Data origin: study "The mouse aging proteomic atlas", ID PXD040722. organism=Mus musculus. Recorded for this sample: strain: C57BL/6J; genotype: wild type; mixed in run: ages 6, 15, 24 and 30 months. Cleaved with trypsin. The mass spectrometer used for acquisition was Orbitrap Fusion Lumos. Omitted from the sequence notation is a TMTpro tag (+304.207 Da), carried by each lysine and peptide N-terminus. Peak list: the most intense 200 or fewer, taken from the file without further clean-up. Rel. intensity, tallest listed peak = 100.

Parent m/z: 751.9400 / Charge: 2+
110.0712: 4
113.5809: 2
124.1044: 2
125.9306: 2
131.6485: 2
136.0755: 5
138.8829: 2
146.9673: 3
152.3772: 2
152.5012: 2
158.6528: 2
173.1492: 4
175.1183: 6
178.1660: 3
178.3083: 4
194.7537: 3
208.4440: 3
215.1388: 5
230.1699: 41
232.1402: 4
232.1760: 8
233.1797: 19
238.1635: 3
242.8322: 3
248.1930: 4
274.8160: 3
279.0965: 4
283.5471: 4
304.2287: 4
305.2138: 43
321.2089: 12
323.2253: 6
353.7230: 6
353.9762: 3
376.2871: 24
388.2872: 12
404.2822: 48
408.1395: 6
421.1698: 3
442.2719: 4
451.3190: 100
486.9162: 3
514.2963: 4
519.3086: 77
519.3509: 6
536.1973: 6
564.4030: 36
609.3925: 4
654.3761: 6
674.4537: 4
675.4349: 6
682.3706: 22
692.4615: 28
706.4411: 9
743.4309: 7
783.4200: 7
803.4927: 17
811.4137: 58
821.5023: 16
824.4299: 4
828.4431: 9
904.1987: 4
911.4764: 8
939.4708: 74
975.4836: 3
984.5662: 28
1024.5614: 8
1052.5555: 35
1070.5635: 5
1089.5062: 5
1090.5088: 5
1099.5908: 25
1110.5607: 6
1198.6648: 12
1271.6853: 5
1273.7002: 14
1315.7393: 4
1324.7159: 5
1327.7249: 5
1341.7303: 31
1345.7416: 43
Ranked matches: {"VDYEQIK": "secure, 99%"}
Modifications: only the fixed ones | Elemental formula: C56[13C]14H113N11[15N]4O20 | Calculated monoisotopic mass: 1501.8637 Da | Precursor error: +1.1 ppm | Matched intensity: 65% | Bonds covered: 6 of 6 | Source protein: MAP kinase-activated protein kinase 2 (Mapkapk2, P49138) | Location: 351-357 | Precursor neutral mass: 1501.865 Da
Peak labels:
ion	m/z
Y immonium	136.0755
internal DY	279.0965
tag ion	305.2138
a1	376.2871
b1	404.2822
internal DYE	408.1395
internal YEQ	421.1698
y1	451.3190
b2	519.3086
internal DYEQ	536.1973
y2	564.4030
a3	654.3761
y3-H2O	674.4537
y3-NH3	675.4349
b3	682.3706
y3	692.4615
p-NH3^2+	743.4309
a4	783.4200
y4-H2O	803.4927
b4	811.4137
y4	821.5023
a5	911.4764
b5	939.4708
y5	984.5662
a6	1024.5614
b6	1052.5555
y6	1099.5908